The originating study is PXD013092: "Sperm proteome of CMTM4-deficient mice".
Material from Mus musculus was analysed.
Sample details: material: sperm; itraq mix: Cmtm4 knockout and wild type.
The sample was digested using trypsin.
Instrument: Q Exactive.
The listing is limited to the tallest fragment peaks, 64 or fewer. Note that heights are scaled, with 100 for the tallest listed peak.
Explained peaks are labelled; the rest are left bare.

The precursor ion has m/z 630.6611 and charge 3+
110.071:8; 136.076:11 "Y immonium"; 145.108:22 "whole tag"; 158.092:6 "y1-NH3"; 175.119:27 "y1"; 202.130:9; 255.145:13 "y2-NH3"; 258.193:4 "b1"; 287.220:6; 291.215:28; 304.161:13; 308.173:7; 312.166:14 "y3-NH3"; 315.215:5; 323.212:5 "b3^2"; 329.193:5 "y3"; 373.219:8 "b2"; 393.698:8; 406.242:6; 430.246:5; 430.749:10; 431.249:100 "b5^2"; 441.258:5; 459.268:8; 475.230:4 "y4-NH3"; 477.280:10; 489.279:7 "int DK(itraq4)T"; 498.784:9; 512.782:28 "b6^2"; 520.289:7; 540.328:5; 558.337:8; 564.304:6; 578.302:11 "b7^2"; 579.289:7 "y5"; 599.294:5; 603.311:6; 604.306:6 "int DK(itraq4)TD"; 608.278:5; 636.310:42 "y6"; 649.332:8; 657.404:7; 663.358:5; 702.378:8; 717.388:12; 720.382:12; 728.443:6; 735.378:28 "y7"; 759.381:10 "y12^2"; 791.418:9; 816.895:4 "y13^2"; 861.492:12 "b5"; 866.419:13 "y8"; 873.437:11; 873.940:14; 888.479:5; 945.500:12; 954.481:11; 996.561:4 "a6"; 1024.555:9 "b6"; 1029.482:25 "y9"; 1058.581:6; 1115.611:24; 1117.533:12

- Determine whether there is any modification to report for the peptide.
  Yes. On the peptide: an iTRAQ 4-plex tag on the N-terminus and an iTRAQ 4-plex tag on K3.

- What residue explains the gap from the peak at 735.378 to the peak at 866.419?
  They sit 131.041 apart, and that matches methionine (M) (residue mass 131.040).

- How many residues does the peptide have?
  14 residues.

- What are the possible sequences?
  (itraq4)-IDK(itraq4)TDYMVGSYGPR (prob. 0.99)

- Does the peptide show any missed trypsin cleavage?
  1, located after K3.

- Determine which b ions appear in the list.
  b1, b2, b3, b5, b6 and b7.